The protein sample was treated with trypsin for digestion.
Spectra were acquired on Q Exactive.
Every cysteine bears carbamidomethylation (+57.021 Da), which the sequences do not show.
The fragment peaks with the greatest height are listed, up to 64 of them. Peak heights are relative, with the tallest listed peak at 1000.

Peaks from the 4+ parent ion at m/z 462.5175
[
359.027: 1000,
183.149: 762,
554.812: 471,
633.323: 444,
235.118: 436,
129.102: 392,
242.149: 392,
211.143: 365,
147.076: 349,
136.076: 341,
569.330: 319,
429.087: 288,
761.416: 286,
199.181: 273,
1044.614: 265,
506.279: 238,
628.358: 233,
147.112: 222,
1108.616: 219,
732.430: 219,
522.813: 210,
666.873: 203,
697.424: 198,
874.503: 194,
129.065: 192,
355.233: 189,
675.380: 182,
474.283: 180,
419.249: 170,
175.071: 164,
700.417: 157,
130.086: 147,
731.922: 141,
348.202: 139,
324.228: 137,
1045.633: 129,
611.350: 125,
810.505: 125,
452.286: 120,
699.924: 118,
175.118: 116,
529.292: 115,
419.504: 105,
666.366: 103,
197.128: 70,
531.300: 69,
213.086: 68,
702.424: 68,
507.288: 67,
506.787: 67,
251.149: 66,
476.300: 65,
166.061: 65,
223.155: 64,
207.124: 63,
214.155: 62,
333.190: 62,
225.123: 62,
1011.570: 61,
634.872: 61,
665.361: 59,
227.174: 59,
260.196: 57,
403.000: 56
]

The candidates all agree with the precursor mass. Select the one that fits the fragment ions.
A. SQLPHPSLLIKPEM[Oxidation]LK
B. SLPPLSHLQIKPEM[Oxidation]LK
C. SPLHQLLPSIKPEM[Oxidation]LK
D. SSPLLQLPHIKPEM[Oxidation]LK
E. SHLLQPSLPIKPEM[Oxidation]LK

D, SSPLLQLPHIKPEM[Oxidation]LK. Count of matched b and y ions: 5 for A, 5 for B, 5 for C, 13 for D and 6 for E.

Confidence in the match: 99%
Fragment matches: y1-H2O (129.102); y1-NH3 (130.086); a2 (147.076); y1 (147.112); b2 (175.071); y2 (260.196); internal PLL (324.228); internal LPH (348.202); internal LLQ (355.233); internal PLLQ (452.286); y8-CH4SO²⁺ (474.283); internal PHIK (476.300); y8²⁺ (506.279); y9-CH4SO²⁺ (522.813); y9²⁺ (554.812); y5-CH4SO (569.330); y10²⁺ (611.350); y5 (633.323); y11-H2O²⁺ (666.366); y11-NH3²⁺ (666.873); y11²⁺ (675.380); y6-CH4SO (697.424); y12-CH4SO²⁺ (699.924); y12²⁺ (731.922); y12²⁺ 13C (732.430); y6 (761.416); y7-CH4SO (810.505); y7 (874.503); y8 (1011.570); y9-CH4SO (1044.614); y9 (1108.616)